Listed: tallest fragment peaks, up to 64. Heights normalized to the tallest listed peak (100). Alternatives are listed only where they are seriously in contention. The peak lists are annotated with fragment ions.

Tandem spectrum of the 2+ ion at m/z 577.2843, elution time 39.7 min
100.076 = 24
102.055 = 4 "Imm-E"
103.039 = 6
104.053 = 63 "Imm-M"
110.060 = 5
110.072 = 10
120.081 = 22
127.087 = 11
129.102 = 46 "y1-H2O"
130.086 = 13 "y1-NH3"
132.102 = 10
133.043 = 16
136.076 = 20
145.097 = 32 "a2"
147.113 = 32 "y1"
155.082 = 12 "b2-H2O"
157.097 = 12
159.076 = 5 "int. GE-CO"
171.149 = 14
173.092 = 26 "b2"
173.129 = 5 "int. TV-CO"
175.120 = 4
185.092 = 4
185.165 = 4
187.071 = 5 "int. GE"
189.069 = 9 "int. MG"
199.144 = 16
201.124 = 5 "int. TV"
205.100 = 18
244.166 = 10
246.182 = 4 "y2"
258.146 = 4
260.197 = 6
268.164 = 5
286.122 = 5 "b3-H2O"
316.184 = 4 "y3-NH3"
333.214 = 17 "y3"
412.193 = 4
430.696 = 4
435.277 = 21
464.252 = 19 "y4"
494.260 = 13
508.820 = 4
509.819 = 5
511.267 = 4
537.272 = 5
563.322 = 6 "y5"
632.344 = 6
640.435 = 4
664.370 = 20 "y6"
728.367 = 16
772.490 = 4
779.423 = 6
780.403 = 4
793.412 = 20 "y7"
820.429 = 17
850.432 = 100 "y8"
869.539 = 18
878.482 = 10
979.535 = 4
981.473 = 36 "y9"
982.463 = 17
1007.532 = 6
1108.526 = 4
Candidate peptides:
  ATMGETVMSVK, secure, 99%
Formula: C47H84N12O17S2
Precursor mass error: +1.9 ppm
Cleavages seen: 9 of 10
Taxon: Homo sapiens
Neutral mass: 1152.554 Da

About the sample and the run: The sample material stems from Homo sapiens. HLA class I complexes immunoaffinity purified from cells, peptides eluted; some samples SILAC labelled or SCX fractionated; LC-MS/MS on Q Exactive. Sample details: strain: SUP-B15; material: cells; extract: HLA class I bound peptides (immunoprecipitation); method: Q Exactive. Precursors were fragmented using HCD.